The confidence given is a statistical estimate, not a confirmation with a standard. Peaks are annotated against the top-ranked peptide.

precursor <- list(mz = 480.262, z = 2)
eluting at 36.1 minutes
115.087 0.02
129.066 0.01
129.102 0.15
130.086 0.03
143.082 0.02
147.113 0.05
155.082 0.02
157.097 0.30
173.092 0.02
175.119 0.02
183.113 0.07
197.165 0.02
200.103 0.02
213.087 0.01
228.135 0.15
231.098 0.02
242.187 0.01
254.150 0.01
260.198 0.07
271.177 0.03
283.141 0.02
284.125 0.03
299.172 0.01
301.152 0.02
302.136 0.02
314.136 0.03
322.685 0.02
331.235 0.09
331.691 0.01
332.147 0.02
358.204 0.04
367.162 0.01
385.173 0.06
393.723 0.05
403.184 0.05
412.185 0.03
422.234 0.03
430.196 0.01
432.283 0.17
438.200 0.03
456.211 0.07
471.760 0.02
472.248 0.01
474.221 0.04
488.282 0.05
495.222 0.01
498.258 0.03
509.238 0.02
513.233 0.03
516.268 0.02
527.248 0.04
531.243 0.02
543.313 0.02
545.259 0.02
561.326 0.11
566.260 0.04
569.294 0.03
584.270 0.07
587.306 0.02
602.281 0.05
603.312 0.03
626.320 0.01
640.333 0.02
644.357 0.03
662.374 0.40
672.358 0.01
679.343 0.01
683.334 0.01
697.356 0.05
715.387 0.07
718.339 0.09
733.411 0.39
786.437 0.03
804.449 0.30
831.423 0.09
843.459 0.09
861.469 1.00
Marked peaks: y1 +R (175.119), y4 +LAE (488.282), y5 +D (603.312), y6 +D (718.339), y7 +L (831.423), b2 +KL (242.187)
Potential peptides:
1) KLDDLAER (prob. 0.90)
Modifications: none | Monoisotopic mass: 958.5084 Da | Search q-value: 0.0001 | Source protein: Serine/threonine-protein kinase PknG (pknG, P9WI73) | Protein's organism: Mycobacterium tuberculosis | Precursor neutral mass: 958.509 Da | Order not shown by the fragments: L5-E7
Another precursor seems to contribute: VGAATETALK/2 at m/z 480.77, with y1 (147.113), b2 (157.097), b3 (228.135), y2 (260.198), b4 (299.172), y3 (331.235), y4 (432.283), y5 (561.326), y6 (662.374), y7 (733.411), y8 (804.449), y9 (861.469)

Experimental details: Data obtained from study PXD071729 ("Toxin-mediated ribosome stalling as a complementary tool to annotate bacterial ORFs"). The sample originates from Mycobacterium tuberculosis H37Rv. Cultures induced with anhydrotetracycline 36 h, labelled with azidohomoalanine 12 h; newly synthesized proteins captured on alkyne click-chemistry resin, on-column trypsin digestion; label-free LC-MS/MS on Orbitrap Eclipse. Digested with trypsin. Note that the instrument was Orbitrap Eclipse.